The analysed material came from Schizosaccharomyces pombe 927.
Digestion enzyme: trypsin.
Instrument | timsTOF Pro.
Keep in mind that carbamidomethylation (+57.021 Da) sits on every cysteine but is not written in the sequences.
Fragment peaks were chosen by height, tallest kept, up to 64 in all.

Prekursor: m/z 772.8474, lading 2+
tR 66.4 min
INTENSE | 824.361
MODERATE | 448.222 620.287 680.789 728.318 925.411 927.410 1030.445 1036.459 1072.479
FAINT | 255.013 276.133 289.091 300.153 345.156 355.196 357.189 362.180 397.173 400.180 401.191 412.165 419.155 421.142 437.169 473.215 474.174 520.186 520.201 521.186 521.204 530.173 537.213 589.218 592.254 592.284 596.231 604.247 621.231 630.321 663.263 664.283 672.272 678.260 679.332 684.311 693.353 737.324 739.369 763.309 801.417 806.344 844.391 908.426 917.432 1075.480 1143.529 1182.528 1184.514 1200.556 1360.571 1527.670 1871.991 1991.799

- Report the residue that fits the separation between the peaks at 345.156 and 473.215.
  Here the gap is 128.059, a match for glutamine (Q) with its residue mass of 128.059.

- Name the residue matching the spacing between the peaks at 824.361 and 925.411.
  Gap 101.050: threonine (T), residue mass 101.048.

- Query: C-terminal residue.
  K (lysine).

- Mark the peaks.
  y7 = 824.361 | y8 +T = 925.411 | y9 +F = 1072.479 | y11 +CQ = 1360.571 | y11^2 = 680.789 | y12^2 +L = 737.324 | b3 +ALC = 345.156 | b4 +Q = 473.215 | b5 +F = 620.287 | y7-18 = 806.344 | y10-18 = 1182.528 | y10-17^2 = 592.254 | y11-17^2 = 672.272 | y12-18^2 = 728.318 | internal QF = 276.133 | internal PCFD = 520.186 | internal CQFT = 537.213 | internal PCFDSA = 678.260

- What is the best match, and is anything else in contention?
  ALCQFTPCFDSAK, 99%

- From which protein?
  Putative lysophosphatidic acid:oleoyl-CoA acyltransferase (vps66, Q9US27), residues 196 to 208.

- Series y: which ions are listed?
  y7, y8, y9, y11 and y12.

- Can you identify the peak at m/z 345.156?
  The peak at m/z 345.156 belongs to b3, i.e. the first 3 residues (ALC), charge 1+.